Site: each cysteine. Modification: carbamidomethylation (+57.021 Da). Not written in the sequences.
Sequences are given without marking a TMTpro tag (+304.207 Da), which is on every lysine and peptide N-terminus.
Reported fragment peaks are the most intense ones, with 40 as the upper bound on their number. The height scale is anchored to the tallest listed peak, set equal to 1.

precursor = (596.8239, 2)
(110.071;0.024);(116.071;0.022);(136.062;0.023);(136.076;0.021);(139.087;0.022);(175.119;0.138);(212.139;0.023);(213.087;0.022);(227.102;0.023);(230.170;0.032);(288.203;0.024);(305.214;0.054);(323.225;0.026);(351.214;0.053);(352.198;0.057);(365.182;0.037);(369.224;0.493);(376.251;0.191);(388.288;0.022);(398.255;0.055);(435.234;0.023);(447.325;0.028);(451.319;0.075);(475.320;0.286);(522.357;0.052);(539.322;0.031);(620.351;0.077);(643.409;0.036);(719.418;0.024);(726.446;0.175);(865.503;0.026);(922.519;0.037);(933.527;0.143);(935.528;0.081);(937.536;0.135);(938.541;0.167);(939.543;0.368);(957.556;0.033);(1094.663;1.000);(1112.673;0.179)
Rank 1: AVPAT[Phospho]PPR (near certain)
Modified residues: phosphorylation on T5
Calculated monoisotopic mass: 1191.6338 Da
Bonds covered: 5 of 7
Peak annotations:
(110.071;0.024) <unassigned>;(116.071;0.022) <unassigned>;(136.062;0.023) <unassigned>;(136.076;0.021) <unassigned>;(139.087;0.022) <unassigned>;(175.119;0.138) <y1>;(212.139;0.023) <unassigned>;(213.087;0.022) <unassigned>;(227.102;0.023) <unassigned>;(230.170;0.032) <unassigned>;(288.203;0.024) <unassigned>;(305.214;0.054) <cleaved tag>;(323.225;0.026) <unassigned>;(351.214;0.053) <y3-H2O>;(352.198;0.057) <y3-NH3>;(365.182;0.037) <unassigned>;(369.224;0.493) <y3>;(376.251;0.191) <b1>;(388.288;0.022) <unassigned>;(398.255;0.055) <unassigned>;(435.234;0.023) <unassigned>;(447.325;0.028) <a2>;(451.319;0.075) <unassigned>;(475.320;0.286) <b2>;(522.357;0.052) <unassigned>;(539.322;0.031) <unassigned>;(620.351;0.077) <y6-H3PO4>;(643.409;0.036) <b4>;(719.418;0.024) <y7-H3PO4>;(726.446;0.175) <b5-H3PO4>;(865.503;0.026) <unassigned>;(922.519;0.037) <unassigned>;(933.527;0.143) <unassigned>;(935.528;0.081) <unassigned>;(937.536;0.135) <unassigned>;(938.541;0.167) <unassigned>;(939.543;0.368) <unassigned>;(957.556;0.033) <unassigned>;(1094.663;1.000) <unassigned>;(1112.673;0.179) <unassigned>

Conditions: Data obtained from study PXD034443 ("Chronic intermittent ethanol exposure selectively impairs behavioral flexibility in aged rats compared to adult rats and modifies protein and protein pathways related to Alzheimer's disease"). Sampled organism(s): Rattus norvegicus. Conditions of this sample: material: hippocampus; time: young adult (8 weeks old at start); extract: phosphopeptide enrichment; tmt mix: ethanol gavage and water gavage rats; fraction: 3. Cleaved with trypsin. The instrument in this experiment was Q Exactive HF.